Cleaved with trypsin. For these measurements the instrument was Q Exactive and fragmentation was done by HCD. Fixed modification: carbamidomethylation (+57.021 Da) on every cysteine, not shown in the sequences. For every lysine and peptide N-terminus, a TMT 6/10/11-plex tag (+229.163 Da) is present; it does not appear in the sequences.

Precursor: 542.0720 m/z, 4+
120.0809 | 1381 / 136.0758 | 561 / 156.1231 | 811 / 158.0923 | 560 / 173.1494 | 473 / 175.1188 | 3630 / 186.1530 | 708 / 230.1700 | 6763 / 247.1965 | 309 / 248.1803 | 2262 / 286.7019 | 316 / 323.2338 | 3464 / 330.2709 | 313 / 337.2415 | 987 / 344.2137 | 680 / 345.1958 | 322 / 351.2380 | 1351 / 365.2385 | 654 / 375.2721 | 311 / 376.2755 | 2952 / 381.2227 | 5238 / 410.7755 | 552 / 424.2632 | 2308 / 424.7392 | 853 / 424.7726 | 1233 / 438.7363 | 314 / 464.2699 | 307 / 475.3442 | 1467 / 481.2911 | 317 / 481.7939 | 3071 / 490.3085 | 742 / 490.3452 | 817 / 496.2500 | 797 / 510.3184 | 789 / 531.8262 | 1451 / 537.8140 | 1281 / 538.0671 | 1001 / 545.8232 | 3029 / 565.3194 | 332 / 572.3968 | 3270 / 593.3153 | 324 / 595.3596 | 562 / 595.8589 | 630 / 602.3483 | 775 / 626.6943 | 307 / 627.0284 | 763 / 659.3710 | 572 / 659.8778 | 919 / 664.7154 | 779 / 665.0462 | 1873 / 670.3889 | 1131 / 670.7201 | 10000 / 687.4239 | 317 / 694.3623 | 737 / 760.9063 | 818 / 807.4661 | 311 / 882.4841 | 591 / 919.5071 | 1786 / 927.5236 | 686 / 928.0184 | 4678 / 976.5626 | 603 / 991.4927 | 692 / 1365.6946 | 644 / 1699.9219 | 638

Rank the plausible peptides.
NKFNQVESDKLR
Estimated probability: 99%

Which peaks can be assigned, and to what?
230.1700 tag ion
175.1188 y1
323.2338 y3²⁺
481.7939 b4²⁺
545.8232 b5²⁺
424.2632 y5²⁺
120.0809 Imm-F
351.2380 b2²⁺
537.8140 precursor-NH3⁴⁺
424.7726 b3²⁺
538.0671 precursor-NH3⁴⁺ isotope
659.8778 b7²⁺
760.9063 b9²⁺
602.3483 y8²⁺
344.2137 b1
595.8589 b6²⁺ isotope
976.5626 y6
659.3710 y9²⁺
595.3596 b6²⁺
158.0923 y1-NH3
626.6943 b10³⁺

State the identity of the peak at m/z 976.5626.
The annotation at m/z 976.5626 is y6, which stands for the last 6 residues (ESDKLR), charge 1+.